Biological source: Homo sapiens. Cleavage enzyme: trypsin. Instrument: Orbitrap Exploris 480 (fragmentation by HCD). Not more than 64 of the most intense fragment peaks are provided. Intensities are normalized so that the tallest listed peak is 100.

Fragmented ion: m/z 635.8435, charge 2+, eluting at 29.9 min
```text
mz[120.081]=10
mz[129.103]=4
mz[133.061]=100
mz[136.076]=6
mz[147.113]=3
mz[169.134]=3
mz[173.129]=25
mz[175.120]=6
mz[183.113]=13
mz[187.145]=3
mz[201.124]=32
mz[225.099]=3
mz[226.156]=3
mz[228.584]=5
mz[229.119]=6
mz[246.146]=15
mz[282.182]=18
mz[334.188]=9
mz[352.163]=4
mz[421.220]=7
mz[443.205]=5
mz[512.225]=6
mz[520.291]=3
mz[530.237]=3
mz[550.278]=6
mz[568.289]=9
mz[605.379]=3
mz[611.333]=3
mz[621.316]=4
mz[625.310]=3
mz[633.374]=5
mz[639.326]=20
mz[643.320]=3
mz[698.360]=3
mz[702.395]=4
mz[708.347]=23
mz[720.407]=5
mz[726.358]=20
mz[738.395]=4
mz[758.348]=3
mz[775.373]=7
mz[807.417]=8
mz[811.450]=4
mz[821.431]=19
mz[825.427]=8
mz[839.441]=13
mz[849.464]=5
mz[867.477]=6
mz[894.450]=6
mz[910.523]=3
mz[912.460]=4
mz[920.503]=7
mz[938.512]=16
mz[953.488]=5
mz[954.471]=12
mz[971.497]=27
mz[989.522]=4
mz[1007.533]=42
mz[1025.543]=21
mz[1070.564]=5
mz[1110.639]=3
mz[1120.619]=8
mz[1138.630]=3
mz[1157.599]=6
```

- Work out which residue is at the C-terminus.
  It is asparagine (N).

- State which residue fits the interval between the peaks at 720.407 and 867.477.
  Subtraction gives 147.070, which matches the residue mass of phenylalanine (F) (147.068).

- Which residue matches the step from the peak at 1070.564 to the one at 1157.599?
  Peak-to-peak difference 87.035; matches serine (S), residue mass 87.032.

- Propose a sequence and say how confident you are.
  ISVPVHSFASLN (99%)

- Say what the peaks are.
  [(120.08, "imm. F"), (133.06, "y(1)"), (173.13, "a(2)"), (183.11, "b(2)-H2O"), (201.12, "b(2)"), (225.10, "int HS"), (229.12, "y(2)-NH3"), (246.15, "y(2)"), (282.18, "b(3)-H2O"), (334.19, "int PVH"), (421.22, "int PVHS"), (443.21, "int HSFA"), (568.29, "int PVHSF"), (605.38, "a(6)"), (633.37, "b(6)"), (639.33, "int PVHSFA"), (702.40, "b(7)-H2O"), (720.41, "b(7)"), (758.35, "y(7)-NH3"), (775.37, "y(7)"), (849.46, "b(8)-H2O"), (867.48, "b(8)"), (910.52, "a(9)"), (920.50, "b(9)-H2O"), (938.51, "b(9)"), (953.49, "y(9)-H2O"), (954.47, "y(9)-NH3"), (971.50, "y(9)"), (1007.53, "b(10)-H2O"), (1025.54, "b(10)"), (1070.56, "y(10)"), (1110.64, "a(11)"), (1120.62, "b(11)-H2O"), (1138.63, "b(11)"), (1157.60, "y(11)")]

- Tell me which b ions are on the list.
  b2, b6, b7, b8, b9, b10 and b11.

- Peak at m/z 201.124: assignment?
  The signal at m/z 201.124 corresponds to b(2), namely the first 2 residues (IS), charge 1+.

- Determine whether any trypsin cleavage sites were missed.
  Count: 0.

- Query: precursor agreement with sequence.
  Computed m/z 635.8431, giving +0.6 ppm error.